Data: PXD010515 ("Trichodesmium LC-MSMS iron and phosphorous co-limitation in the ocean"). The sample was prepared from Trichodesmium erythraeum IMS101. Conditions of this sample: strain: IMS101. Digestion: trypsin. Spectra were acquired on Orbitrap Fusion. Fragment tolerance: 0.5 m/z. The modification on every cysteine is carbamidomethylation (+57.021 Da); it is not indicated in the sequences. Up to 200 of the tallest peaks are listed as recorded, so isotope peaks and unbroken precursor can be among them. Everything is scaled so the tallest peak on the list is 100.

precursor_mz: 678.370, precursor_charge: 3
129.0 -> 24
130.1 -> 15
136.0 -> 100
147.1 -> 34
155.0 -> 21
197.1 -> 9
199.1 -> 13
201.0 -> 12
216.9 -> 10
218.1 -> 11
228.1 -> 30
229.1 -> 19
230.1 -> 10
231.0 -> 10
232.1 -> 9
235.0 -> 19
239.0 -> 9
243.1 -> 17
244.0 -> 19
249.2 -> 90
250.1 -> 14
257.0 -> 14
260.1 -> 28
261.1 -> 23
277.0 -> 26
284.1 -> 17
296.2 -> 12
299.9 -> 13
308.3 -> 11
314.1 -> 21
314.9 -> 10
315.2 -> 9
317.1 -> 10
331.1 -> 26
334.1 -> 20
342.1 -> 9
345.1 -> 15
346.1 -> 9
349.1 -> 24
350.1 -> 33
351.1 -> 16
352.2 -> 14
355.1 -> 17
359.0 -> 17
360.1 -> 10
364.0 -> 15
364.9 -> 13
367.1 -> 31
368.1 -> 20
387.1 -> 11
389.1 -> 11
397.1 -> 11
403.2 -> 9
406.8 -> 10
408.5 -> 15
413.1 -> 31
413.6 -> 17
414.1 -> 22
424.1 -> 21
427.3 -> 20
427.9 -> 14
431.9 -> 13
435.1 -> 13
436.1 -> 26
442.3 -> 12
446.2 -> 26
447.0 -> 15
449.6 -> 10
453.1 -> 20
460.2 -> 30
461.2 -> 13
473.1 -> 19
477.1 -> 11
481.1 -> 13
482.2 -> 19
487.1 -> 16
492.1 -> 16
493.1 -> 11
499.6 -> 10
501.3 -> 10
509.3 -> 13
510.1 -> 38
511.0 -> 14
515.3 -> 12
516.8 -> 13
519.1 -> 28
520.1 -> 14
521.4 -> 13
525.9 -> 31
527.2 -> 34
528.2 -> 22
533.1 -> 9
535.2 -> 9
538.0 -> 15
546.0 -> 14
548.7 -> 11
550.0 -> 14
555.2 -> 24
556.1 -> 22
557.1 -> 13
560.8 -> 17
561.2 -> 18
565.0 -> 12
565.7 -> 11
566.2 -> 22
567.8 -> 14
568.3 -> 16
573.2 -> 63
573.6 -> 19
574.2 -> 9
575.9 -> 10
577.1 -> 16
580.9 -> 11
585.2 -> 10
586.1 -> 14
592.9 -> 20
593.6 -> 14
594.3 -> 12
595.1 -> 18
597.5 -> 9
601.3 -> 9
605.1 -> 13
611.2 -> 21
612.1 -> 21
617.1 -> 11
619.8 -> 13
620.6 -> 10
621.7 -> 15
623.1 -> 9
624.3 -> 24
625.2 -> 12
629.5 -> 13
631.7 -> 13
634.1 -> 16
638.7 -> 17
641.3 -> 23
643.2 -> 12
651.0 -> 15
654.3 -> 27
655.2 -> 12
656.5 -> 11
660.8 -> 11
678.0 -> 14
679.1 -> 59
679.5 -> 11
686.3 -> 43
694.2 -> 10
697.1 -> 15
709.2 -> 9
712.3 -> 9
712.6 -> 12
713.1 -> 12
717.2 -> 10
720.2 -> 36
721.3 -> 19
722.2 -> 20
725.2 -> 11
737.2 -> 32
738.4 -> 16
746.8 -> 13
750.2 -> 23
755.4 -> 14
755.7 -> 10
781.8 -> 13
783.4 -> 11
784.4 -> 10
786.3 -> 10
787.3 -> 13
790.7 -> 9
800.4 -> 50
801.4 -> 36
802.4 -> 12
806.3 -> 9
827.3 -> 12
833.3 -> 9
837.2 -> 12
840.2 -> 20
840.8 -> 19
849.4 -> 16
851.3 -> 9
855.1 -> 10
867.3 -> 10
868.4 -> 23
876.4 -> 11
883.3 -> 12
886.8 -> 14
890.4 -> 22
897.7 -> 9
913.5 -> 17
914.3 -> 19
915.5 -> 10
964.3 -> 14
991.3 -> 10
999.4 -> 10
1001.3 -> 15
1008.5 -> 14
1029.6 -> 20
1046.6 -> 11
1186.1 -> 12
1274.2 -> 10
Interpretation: YIFGLPGEENLNILEALK
Match confidence: 99%
Formula: C95H149N21O28; Theoretical neutral mass: 2032.0881 Da; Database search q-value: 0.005; From protein: Acetolactate synthase, large subunit (Tery_1928, Q113Z1); Protein's organism: Trichodesmium erythraeum; Measured neutral mass: 2032.088 Da
Fragment ions: 136.0 -> immonium Y, 147.1 -> y1, 249.2 -> a2, 260.1 -> y2, 277.0 -> b2, 331.1 -> y3, 424.1 -> b3, 460.2 -> y4, 481.1 -> b4, 573.2 -> y5, 594.3 -> b5, 643.2 -> y11²⁺, 686.3 -> y6, 720.2 -> y13²⁺, 787.3 -> b14²⁺, 800.4 -> y7, 913.5 -> y8